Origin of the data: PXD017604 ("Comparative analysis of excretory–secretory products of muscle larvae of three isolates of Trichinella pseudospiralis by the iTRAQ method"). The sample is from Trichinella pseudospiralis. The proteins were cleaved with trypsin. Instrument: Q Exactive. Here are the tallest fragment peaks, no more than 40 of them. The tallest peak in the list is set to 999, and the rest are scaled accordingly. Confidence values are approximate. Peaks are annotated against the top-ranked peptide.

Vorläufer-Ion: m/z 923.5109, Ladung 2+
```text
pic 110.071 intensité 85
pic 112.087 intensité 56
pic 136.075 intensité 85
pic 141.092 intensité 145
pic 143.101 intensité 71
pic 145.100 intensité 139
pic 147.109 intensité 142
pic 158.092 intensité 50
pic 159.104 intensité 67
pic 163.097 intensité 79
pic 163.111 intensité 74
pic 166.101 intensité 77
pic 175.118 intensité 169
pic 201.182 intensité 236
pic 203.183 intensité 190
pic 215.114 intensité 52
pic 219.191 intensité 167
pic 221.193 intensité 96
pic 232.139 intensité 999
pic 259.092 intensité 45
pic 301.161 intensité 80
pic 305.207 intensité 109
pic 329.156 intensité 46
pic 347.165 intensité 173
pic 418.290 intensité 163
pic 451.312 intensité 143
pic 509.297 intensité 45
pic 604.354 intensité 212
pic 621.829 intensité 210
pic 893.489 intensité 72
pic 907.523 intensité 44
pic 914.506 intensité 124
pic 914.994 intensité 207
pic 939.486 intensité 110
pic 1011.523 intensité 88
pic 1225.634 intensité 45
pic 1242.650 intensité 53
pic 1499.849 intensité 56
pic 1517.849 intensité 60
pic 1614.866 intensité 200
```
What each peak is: y1 +R = 175.118 | y2 +G = 232.139 | y3 +N(deam) = 347.165 | y9 = 939.486 | y11 +FR = 1242.650 | y11²⁺ = 621.829 | b1 +(itraq8)-I = 418.290 | b3 +AN(deam) = 604.354 | b5 +FR = 907.523 | b11 = 1499.849 | b12 +N(deam) = 1614.866 | y1-NH3 = 158.092 | y2-NH3 = 215.114 | y3-H2O = 329.156 | y11-NH3 = 1225.634 | parent-H2O²⁺ = 914.506 | parent-NH3²⁺ = 914.994 | R-NH3 immonium = 112.087
Interpretation: (itraq8)-IAN(deam)FRPVGPLEN(deam)GR [75%]
Measured neutral mass: 1845.007 Da